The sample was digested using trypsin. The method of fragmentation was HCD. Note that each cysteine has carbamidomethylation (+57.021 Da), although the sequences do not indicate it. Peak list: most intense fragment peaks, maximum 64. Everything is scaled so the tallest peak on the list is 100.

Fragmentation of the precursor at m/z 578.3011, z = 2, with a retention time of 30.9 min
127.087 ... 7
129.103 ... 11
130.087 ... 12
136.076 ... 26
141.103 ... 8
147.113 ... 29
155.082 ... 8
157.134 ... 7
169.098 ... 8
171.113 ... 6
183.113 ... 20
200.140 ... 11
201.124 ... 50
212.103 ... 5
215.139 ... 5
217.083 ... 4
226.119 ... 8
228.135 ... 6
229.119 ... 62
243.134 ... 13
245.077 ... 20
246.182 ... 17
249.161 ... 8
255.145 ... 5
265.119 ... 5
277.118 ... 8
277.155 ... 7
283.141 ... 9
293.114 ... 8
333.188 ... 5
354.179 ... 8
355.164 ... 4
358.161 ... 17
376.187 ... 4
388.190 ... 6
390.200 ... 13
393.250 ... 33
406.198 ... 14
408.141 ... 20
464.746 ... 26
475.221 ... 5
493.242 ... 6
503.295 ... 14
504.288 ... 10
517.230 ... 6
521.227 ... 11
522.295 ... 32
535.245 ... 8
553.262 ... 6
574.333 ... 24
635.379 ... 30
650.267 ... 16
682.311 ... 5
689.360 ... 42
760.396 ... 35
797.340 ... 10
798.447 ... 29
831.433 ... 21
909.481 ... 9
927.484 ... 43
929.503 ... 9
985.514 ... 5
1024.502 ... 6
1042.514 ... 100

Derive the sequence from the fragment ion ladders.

Precursor m/z 578.3011, charge 2+, neutral mass 1154.588 Da.

y series | from C-terminus | start H2O + H+ (19.018):
y1 147.113: +128.095 = K
y2 246.182: +99.069 = V
y3 393.250: +147.068 = F
y4 522.295: +129.045 = E
y5 635.379: +113.084 = L/I
y6 798.447: +163.068 = Y
y7 927.484: +129.037 = E
y8 1042.514: +115.030 = D
From the last y ion to the whole peptide (MH+): 113.08 = L/I

b series, read from the N-terminus, beginning at a proton (1.007):
b2 229.119: +228.112 = possibly D + L/I, or E + V, or M + P (order not shown)
b3 358.161: +129.042 = E
b4 521.227: +163.066 = Y

Answer: the peptide is IDEYIEFVK, with calculated mass 1154.586 Da. The steps do not tell L from I, so the letters chosen there are not shown by the ladders.

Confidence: secure, 99%
Explained peaks: 129.103 y1-H2O, 130.087 y1-NH3, 136.076 imm. Y, 147.113 y1, 201.124 a2, 215.139 internal IE-CO, 217.083 internal DE-CO, 229.119 b2, 243.134 internal IE, 245.077 internal DE, 246.182 y2, 249.161 internal YI-CO, 265.119 internal EY-CO, 277.118 internal EF, 277.155 internal YI, 293.114 internal EY, 358.161 b3, 376.187 internal EFV, 388.190 internal EYI-H2O, 393.250 y3, 406.198 internal EYI, 408.141 internal DEY, 504.288 y4-H2O, 521.227 b4, 522.295 y4, 535.245 internal EYIE, 635.379 y5, 798.447 y6, 909.481 y7-H2O, 927.484 y7, 1024.502 y8-H2O, 1042.514 y8